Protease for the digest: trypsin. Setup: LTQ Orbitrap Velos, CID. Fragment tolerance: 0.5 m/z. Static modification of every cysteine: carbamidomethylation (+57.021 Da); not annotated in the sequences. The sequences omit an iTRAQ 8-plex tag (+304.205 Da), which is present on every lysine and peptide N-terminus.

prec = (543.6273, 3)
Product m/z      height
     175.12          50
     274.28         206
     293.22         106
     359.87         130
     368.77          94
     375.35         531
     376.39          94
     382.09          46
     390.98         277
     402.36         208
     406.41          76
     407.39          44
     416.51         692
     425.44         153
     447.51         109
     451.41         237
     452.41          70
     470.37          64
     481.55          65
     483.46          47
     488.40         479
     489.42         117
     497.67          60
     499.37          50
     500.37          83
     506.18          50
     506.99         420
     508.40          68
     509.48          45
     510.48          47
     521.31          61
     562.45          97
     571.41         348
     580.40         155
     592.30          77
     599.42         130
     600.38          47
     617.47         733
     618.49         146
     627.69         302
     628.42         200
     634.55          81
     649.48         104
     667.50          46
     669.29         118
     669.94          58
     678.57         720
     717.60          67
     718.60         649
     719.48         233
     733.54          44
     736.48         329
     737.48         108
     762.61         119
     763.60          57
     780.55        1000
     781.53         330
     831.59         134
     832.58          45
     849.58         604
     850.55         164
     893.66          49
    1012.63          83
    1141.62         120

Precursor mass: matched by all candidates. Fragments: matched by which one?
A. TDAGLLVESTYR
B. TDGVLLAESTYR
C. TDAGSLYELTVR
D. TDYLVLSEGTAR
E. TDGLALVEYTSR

Result: C, TDAGSLYELTVR. The counts of b and y ions that match are 6 for A, 3 for B, 17 for C, 6 for D and 4 for E.

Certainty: strong
Fragment annotation: 780.55 y6, 617.47 y5, 678.57 b10 2+, 416.51 b6-H2O 2+, 849.58 b6, 375.35 y3, 488.40 y4, 506.99 b7 2+, 571.41 b8 2+, 781.53 y6 isotope, 736.48 b5, 627.69 b9 2+, 390.98 y6 2+, 274.28 y2, 850.55 b6 isotope, 425.44 b6 2+, 618.49 y5 isotope, 831.59 b6-H2O, 599.42 y5-H2O, 1141.62 b8, 489.42 y4 isotope, 447.51 y7 2+, 737.48 b5 isotope, 649.48 b4, 562.45 b8-H2O 2+, 368.77 b5 2+, 376.39 y3 isotope, 1012.63 b7, 592.30 b3, 406.41 b1, 470.37 y4-H2O, 521.31 b2, 175.12 y1, 893.66 y7, 510.48 y9-H2O 2+, 832.58 b6-H2O isotope